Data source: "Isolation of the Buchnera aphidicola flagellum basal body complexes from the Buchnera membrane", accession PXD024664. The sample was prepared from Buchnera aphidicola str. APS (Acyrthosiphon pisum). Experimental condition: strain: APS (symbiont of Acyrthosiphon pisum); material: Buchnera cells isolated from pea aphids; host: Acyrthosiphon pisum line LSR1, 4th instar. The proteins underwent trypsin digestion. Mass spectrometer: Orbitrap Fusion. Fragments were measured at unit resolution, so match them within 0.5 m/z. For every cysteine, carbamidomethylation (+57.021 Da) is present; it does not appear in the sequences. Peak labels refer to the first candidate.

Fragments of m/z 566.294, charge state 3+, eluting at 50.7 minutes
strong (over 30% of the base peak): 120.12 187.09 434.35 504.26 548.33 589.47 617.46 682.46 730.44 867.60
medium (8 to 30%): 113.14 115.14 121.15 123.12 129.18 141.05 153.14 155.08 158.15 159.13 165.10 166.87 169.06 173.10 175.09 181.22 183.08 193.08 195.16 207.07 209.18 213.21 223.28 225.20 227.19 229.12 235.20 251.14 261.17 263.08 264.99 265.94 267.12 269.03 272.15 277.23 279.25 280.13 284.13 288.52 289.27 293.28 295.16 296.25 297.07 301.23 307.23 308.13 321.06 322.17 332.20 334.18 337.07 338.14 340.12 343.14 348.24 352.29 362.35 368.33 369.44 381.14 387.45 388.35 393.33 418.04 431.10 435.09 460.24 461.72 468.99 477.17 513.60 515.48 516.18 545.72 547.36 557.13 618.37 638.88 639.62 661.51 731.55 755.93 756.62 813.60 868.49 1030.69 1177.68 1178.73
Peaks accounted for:
y1 +R 175.09
y4 +SIE 504.26
y5 +I 617.46
y6 +L 730.44
y7 +H 867.60
y7++ 434.35
y8 +Y 1030.69
y9 +F 1177.68
y9++ 589.47
y10++ +V 638.88
y11++ +S 682.46
y12++ +F 755.93
y13++ +D 813.60
b2 +AD 187.09
b3 +F 334.18
y1-NH3 158.15
b2-H2O 169.06
a2 159.13
imm(F) 120.12
y5 isotope 618.37
y6 isotope 731.55
y7 isotope 868.49
y9 isotope 1178.73
Call: ADFSVFYHLISIER (prob. 99%)
Mods: none | Backbone bonds with an ion: 11 of 13 | Protein match: NADH-quinone oxidoreductase subunit C/D (nuoC, P57254) | Protein positions: 94-107 | Observed mass: 1695.860 Da